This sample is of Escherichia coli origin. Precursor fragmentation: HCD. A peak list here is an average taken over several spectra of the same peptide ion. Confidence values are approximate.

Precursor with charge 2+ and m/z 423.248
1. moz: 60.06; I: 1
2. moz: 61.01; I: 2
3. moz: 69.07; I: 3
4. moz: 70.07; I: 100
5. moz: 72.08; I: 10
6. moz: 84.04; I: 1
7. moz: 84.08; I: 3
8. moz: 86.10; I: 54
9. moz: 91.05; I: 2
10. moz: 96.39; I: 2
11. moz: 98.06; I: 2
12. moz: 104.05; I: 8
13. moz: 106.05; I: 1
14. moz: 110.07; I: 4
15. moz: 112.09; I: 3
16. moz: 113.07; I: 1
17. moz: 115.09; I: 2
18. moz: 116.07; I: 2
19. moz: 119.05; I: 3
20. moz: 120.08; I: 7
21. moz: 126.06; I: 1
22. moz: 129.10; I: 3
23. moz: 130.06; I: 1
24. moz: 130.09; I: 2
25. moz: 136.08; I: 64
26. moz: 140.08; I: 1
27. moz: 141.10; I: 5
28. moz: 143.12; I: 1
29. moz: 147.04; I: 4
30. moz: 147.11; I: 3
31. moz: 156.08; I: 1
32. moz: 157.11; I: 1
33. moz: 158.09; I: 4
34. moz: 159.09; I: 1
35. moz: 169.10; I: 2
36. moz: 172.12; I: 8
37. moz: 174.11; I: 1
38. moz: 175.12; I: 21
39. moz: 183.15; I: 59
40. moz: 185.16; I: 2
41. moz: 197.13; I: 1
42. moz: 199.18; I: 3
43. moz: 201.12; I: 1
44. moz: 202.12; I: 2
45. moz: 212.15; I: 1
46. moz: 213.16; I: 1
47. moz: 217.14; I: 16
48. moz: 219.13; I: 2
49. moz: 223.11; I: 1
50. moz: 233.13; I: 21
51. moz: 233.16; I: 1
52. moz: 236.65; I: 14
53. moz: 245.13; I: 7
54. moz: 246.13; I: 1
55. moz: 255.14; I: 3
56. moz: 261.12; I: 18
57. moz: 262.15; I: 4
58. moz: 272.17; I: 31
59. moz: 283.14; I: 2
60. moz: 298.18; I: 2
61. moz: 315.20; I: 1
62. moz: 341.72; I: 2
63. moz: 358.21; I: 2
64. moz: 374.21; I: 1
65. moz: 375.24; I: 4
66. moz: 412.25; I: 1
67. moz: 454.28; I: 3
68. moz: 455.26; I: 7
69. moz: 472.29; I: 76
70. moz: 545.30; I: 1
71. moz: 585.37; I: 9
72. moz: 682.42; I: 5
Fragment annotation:
- y1+ +R, 175.12
- y2+ +S, 262.15
- y3+ +L, 375.24
- y4+ +P, 472.29
- y4++, 236.65
- y5+ +I, 585.37
- y6+ +P, 682.42
- y6++, 341.72
- b2+ +YP, 261.12
- b3+ +I, 374.21
- y1-H2O+, 157.11
- y1-NH3+, 158.09
- y2-NH3+, 245.13
- y3-NH3+, 358.21
- y4-H2O+, 454.28
- y4-NH3+, 455.26
- a2+, 233.13
- internal LS, 201.12
- internal PLS, 298.18
- P immonium, 70.07
- L/I immonium, 86.10
- R-NH3 immonium, 112.09
- Y immonium, 136.08
- y2-NH3+ isotope, 246.13
Peptide call: YPIPLSR (prob. 99%)
Mods: none
Calculated monoisotopic mass: 844.4807 Da
Bond coverage: 6 of 6
Order not fixed by the main ion series: none